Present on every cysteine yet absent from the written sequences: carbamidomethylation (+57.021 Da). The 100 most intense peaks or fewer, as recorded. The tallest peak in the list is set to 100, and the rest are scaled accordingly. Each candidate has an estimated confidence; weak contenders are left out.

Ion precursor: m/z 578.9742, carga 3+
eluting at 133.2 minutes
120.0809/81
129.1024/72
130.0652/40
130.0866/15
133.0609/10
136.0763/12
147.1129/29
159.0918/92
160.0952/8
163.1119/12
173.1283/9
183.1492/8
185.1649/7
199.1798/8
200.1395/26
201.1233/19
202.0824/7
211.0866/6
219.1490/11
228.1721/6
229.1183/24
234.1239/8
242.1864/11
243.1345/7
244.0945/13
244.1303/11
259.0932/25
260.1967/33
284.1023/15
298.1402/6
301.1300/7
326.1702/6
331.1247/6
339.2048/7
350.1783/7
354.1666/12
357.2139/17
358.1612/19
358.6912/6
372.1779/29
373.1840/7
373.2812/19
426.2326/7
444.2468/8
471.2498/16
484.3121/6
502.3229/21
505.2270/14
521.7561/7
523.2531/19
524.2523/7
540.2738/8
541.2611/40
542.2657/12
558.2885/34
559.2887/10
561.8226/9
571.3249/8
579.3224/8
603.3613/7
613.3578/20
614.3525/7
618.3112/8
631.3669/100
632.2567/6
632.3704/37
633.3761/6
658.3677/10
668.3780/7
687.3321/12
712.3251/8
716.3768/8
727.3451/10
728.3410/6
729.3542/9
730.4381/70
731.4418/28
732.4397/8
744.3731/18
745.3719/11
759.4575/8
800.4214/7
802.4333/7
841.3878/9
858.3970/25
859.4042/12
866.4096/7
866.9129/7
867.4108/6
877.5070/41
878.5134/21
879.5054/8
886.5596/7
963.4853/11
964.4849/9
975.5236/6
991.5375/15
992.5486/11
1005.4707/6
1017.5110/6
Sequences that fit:
  KVESNWNFVEELLK - almost certain, 99%
Formula: C80H123N19O24
Monoisotopic mass: 1733.8988 Da
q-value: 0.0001
Protein's organism: Homo sapiens
Residues the ladder does not order: K1-V2
What each peak is: 120.0809 Imm-F, 129.1024 y1-H2O, 130.0866 y1-NH3, 147.1129 y1, 159.0918 Imm-W, 160.0952 Imm-W isotope, 201.1233 int VE-CO, 202.0824 int SN, 228.1721 b2, 229.1183 int VE, 242.1864 y2-H2O, 243.1345 int EL, 259.0932 int EE, 260.1967 y2, 301.1300 int NW, 331.1247 int ESN, 339.2048 b3-H2O, 354.1666 int EEL-H2O, 357.2139 b3, 358.1612 int VEE, 372.1779 int EEL, 373.1840 int EEL isotope, 373.2812 y3, 426.2326 b4-H2O, 444.2468 b4, 484.3121 y4-H2O, 502.3229 y4, 505.2270 int FVEE, 540.2738 b5-H2O, 541.2611 b5-NH3, 542.2657 b5-NH3 isotope, 558.2885 b5, 559.2887 b5 isotope, 613.3578 y5-H2O, 631.3669 y5, 632.3704 y5 isotope, 633.3761 y5 2nd isotope, 716.3768 a6, 727.3451 b6-NH3, 729.3542 b12-H2O 2+, 730.4381 y6, 731.4418 y6 isotope, 732.4397 y6 2nd isotope, 744.3731 b6, 745.3719 b6 isotope, 841.3878 b7-NH3, 858.3970 b7, 859.4042 b7 isotope, 877.5070 y7, 878.5134 y7 isotope, 991.5375 y8, 992.5486 y8 isotope, 1005.4707 b8

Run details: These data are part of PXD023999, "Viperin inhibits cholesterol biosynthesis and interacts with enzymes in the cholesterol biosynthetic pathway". The sample analysed here came from Homo sapiens. Conditions of this sample: strain: HEK293T; material: cells; genotype: 3x-FLAG-viperin overexpression; treatment: anti-FLAG pull-down; extract: anti-FLAG immunoprecipitation. The protein sample was treated with trypsin for digestion. For these measurements the instrument was Orbitrap Fusion and fragmentation was done by HCD.